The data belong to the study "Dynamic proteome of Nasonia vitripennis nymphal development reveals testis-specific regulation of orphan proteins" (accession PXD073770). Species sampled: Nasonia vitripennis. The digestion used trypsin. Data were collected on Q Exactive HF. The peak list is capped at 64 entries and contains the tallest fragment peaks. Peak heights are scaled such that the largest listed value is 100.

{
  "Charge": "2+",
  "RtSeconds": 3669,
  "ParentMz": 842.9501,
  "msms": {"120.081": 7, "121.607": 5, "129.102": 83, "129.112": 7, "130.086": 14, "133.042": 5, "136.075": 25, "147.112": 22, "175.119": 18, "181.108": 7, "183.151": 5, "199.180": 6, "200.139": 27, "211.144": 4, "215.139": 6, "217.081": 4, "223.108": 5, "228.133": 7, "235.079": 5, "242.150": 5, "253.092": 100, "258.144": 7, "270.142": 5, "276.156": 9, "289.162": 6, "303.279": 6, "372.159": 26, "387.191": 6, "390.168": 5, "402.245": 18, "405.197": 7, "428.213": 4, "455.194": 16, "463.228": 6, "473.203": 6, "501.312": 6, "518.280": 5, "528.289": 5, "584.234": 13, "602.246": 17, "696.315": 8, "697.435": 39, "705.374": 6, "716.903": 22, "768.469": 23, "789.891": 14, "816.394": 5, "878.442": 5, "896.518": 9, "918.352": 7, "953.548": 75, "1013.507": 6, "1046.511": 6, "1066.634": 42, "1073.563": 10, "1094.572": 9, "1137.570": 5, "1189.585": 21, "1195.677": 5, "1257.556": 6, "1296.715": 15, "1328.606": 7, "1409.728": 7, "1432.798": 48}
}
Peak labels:
* 147.112 = y1
* 276.156 = y2
* 405.197 = y3
* 518.280 = y4
* 1094.572 = y9
* 1432.798 = y12
* 716.903 = y12++
* 253.092 = b2
* 463.228 = b4
* 1409.728 = b12
* 129.102 = y1-H2O
* 130.086 = y1-NH3
* 258.144 = y2-H2O
* 235.079 = b2-H2O
* 120.081 = immonium F
Rank 1: HDPIKNFTTLLEEK [0.99]
Calculated monoisotopic mass: 1683.8832 Da | Precursor mass error: +1.5 ppm | Matched intensity: 37% | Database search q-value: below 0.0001 | Measured neutral mass: 1683.886 Da
Probably mixed in: EIM[+15.9949]TEIGQAPVVLNR/2 at m/z 843.45, with y1 175.119, y2 289.162, b3 390.168, y3 402.245, y4 501.312, y6 697.435, y7 768.469, y9 953.548, y10 1066.634, y11 1195.677, y12 1296.715